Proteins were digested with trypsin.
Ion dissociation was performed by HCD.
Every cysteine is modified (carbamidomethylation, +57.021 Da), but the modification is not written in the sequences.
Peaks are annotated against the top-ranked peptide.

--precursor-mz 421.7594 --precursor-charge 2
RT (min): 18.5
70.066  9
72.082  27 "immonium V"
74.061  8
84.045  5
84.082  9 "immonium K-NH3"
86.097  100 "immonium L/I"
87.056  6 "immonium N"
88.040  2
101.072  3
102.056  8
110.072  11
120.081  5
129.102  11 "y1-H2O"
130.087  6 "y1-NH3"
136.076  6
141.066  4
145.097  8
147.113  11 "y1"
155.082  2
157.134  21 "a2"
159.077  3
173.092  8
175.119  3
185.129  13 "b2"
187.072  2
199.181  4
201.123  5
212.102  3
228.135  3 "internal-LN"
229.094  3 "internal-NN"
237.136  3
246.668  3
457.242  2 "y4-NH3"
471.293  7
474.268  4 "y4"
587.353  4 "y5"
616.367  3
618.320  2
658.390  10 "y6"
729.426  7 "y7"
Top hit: LAALNNVK
Probability: 99%
Modifications: none | Explained intensity: 67% | Backbone bonds with an ion: 5 of 7 | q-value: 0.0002 | Measured neutral mass: 841.504 Da | Residues whose order the peaks leave open: N5-V7